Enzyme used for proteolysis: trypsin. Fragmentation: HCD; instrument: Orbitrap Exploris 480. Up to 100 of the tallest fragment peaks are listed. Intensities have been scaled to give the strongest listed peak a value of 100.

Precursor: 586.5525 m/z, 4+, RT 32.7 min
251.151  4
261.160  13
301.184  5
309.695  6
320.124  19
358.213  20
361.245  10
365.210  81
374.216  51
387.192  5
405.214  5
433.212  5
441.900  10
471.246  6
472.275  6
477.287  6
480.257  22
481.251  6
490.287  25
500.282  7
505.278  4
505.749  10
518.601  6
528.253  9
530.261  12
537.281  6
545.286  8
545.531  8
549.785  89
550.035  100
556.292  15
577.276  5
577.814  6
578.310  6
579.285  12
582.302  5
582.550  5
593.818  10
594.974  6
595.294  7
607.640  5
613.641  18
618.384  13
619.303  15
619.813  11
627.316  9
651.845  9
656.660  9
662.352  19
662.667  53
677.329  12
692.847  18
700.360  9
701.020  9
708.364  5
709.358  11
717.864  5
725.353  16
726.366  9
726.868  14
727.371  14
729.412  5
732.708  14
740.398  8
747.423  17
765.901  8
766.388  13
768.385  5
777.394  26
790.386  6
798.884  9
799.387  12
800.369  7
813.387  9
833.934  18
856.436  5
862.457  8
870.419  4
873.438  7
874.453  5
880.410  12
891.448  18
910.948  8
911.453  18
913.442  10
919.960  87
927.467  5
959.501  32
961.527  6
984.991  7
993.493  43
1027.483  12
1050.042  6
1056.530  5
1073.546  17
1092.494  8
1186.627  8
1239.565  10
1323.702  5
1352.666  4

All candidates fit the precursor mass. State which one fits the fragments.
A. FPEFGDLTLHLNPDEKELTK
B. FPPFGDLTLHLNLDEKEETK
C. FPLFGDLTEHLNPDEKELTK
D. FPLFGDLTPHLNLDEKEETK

Best fit: C

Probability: 99%
Ion assignments: 361.25: y3 | 490.29: y4 | 618.38: y5 | 309.70: y5^2 | 747.42: y6 | 374.22: y6^2 | 862.46: y7 | 959.50: y8 | 480.26: y8^2 | 1073.55: y9 | 537.28: y9^2 | 1186.63: y10 | 593.82: y10^2 | 1323.70: y11 | 662.35: y11^2 | 441.90: y11^3 | 726.87: y12^2 | 777.39: y13^2 | 518.60: y13^3 | 833.93: y14^2 | 556.29: y14^3 | 919.96: y16^2 | 613.64: y16^3 | 993.49: y17^2 | 662.67: y17^3 | 1050.04: y18^2 | 700.36: y18^3 | 732.71: y19^3 | 549.79: y19^4 | 358.21: b3 | 505.28: b4 | 677.33: b6 | 891.45: b8 | 579.29: b10^2 | 692.85: b12^2 | 798.88: b14^2 | 927.47: b16^2 | 472.28: y4-H2O | 301.18: y5-NH3^2 | 729.41: y6-H2O | 365.21: y6-H2O^2 | 471.25: y8-H2O^2 | 1056.53: y9-NH3 | 717.86: y12-H2O^2 | 768.39: y13-H2O^2 | 910.95: y16-H2O^2 | 911.45: y16-NH3^2 | 984.99: y17-NH3^2 | 873.44: b8-H2O | 790.39: b14-NH3^2 | 477.29: a4 | 582.30: prec-NH3^4 | 251.15: int. HL | 261.16: int. LF | 320.12: int. FGD | 530.26: int. PLFGD | 550.04: y19^4 M+1 | 582.55: prec-NH3^4 M+1 | 727.37: y12^2 M+1 | 799.39: b14^2 M+1